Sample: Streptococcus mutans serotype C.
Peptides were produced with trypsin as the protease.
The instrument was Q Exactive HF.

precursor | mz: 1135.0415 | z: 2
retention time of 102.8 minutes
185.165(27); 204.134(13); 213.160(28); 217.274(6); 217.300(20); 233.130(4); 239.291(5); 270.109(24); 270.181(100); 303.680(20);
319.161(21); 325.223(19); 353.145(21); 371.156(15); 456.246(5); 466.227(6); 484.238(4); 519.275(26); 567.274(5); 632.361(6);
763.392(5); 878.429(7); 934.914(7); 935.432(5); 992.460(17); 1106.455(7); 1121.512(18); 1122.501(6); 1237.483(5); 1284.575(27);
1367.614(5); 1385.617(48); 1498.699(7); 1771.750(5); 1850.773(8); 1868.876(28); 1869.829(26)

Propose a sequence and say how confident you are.
VIGMPGDTITYENDMLSIN[Deamidated]GK
Confidence: near certain, 99%

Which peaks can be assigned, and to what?
204.134 y2; 319.161 y3; 519.275 y5; 632.361 y6; 763.392 y7; 878.429 y8; 992.460 y9; 1121.512 y10; 1284.575 y11; 1385.617 y12; 1498.699 y13; 1868.876 y17; 213.160 b2; 270.181 b3; 1367.614 y12-H2O; 185.165 a2; 270.109 internal PGD; 371.156 internal PGDT; 484.238 internal PGDTI

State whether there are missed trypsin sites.
No missed cleavages.

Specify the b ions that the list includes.
b2 and b3.

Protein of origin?
Signal peptidase I (lepB, A0AAX1K2A8), residues 73 to 93 (not unique: other genes encoding it, 1).